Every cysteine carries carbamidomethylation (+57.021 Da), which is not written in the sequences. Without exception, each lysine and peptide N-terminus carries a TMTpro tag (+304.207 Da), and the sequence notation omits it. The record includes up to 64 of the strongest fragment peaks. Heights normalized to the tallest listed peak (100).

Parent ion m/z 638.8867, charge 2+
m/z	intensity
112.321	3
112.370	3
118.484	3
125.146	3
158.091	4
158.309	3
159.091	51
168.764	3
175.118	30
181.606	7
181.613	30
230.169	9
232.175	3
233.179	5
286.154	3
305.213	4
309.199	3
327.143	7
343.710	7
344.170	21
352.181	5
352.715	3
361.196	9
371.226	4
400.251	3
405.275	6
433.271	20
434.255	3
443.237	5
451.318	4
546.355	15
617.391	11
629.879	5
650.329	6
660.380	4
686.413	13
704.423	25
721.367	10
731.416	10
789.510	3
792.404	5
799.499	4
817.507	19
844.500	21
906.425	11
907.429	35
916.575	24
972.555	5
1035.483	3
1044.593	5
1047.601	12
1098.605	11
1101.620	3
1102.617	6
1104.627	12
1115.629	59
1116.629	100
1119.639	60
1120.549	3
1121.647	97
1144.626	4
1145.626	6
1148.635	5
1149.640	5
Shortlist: {"QIASLVWR": "very strong"}
Modifications: only the fixed ones
Molecular formula: C53[13C]7H98N14[15N]2O14
Bond coverage: 7 of 7
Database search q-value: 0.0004
Organism: Homo sapiens
Observed mass: 1275.759 Da
Residues whose order the peaks leave open: none
Identified fragments:
ion	m/z
y1	175.118
y2	361.196
y5	660.380
y6	731.416
y7	844.500
b1	433.271
b2	546.355
b3	617.391
b4	704.423
b5	817.507
b6	916.575
y1-NH3	158.091
y2-NH3	344.170
y3-NH3	443.237
b4-H2O	686.413
b5-H2O	799.499
a1	405.275
a5	789.510
precursor-H2O++	629.879
int. ASLV	371.226
imm W	159.091
tag ion	305.213

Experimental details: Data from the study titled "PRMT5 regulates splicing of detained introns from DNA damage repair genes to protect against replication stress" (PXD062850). The sample derives from Homo sapiens. Conditions of this sample: material: Merkel cell carcinoma cells. Peptides were produced with trypsin as the protease. The measurements used Orbitrap Eclipse as the mass spectrometer and HCD for fragmentation.